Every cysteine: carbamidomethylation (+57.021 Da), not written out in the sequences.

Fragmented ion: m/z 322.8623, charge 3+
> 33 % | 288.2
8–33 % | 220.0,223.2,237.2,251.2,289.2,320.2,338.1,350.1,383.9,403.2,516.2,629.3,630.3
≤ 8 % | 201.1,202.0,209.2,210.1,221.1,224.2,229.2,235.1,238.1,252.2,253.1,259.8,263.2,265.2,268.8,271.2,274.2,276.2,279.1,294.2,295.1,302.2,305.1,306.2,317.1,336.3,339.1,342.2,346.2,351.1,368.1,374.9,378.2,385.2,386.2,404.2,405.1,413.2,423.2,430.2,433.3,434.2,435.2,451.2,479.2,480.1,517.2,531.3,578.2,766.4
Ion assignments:
- 288.2: y(2)
- 403.2: y(3)
- 516.2: y(4)
- 629.3: y(5)
- 383.9: y(6)++
- 201.1: b(2)
- 338.1: b(3)
- 451.2: b(4)
- 271.2: y(2)-NH3
- 386.2: y(3)-NH3
- 320.2: b(3)-H2O
- 404.2: y(3) isotope
- 517.2: y(4) isotope
- 630.3: y(5) isotope
Hits:
1. TVHLIDLR (99%)
PTMs: none
Molecular formula: C43H75N13O12
Matched intensity: 59%
Bond coverage: 5 of 7
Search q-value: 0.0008
Protein: Transcriptional dual regulator GltC (gltC, P20668)
Observed mass: 965.565 Da
Stretches of unproven order: T1-V2, L7-R8

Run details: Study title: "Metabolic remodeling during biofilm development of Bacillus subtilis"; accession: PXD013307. Organism(s): Bacillus subtilis subsp. subtilis NCIB 3610 = ATCC 6051 = DSM 10. Recorded for this sample: strain: NCIB 3610; material: pellicle biofilm cells; time: 32 h. Proteins were subjected to digestion with trypsin. These are HCD spectra. The fragment scans are low resolution (about ±0.5 m/z).